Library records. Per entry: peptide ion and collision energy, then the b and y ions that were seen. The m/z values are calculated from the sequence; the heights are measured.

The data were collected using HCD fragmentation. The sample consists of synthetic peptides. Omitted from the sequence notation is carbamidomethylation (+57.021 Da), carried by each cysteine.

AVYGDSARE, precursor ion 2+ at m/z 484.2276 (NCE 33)
171.113 180 b2
304.162 20 y2
375.199 30 y3
399.175 50 y7^2+
462.231 300 y4
577.258 170 y5
634.279 719 y6
797.342 999 y7

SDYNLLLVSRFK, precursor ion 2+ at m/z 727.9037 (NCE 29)
147.113 739 y1
203.066 80 b2
294.181 150 y2
366.130 160 b3
450.282 80 y3
480.173 430 b4
537.314 450 y4
545.343 180 y9^2+
593.257 420 b5
626.874 500 y10^2+
636.383 549 y5
749.467 999 y6
819.425 100 b7
862.551 969 y7
975.635 220 y8
1089.678 160 y9
1161.626 100 b10
1308.695 290 b11

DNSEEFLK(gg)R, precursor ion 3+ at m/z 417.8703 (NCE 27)
175.119 130 y1
230.077 80 b2
265.674 20 y3^2+
317.109 20 b3
339.208 30 y4^2+
417.257 999 y2
511.767 30 y7^2+
530.341 110 y3
677.409 100 y4
806.452 90 y5

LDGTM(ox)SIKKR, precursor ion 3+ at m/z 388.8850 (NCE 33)
175.119 749 y1
229.118 210 b2
303.214 329 y2
316.216 131 y5^2+
389.734 368 y6^2+
431.309 592 y3
440.258 145 y7^2+
468.768 841 y8^2+
526.282 959 y9^2+
544.393 329 y4
631.425 999 y5
778.460 223 y6

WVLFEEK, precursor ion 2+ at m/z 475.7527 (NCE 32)
147.113 190 y1
276.155 330 y2
286.155 240 b2
399.239 10 b3
405.198 250 y3
552.266 440 y4
665.350 999 y5
675.350 30 b5
764.419 500 y6

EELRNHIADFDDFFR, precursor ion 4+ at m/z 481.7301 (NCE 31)
175.119 340 y1
235.132 80 y3^2+
259.092 30 b2
322.187 999 y2
390.193 380 b6^2+
446.735 260 b7^2+
469.256 529 y3
482.254 430 b8^2+
528.278 30 b4
539.767 899 b9^2+
584.283 380 y4
613.302 80 b10^2+
642.321 50 b5
670.815 190 b11^2+
699.310 70 y5
728.329 220 b12^2+
779.379 460 b6
892.464 80 b7
963.501 10 b8
1078.528 20 b9

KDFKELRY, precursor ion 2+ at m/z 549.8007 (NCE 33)
182.081 80 y1
244.129 250 b2
338.182 60 y2
354.706 90 y5^2+
391.198 120 b3
428.240 190 y6^2+
451.266 430 y3
459.264 110 b7^2+
485.753 190 y7^2+
519.293 60 b4
580.309 549 y4
648.335 30 b5
708.404 490 y5
761.419 10 b6
855.472 989 y6
970.499 999 y7

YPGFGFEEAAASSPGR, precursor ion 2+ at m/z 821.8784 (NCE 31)
175.119 50 y1
232.140 10 y2
261.123 150 b2
318.145 250 b3
329.193 220 y3
416.225 130 y4
465.213 80 b4
503.257 210 y5
522.235 40 b5
574.294 260 y6
645.331 330 y7
663.310 20 y13^2+
669.303 40 b6
716.369 420 y8
740.347 999 y15^2+
798.346 30 b7
845.411 410 y9
927.388 30 b8
974.454 440 y10
998.425 20 b9
1069.463 20 b10
1121.522 260 y11
1140.500 10 b11
1178.544 749 y12
1325.612 190 y13
1382.634 509 y14
1479.686 60 y15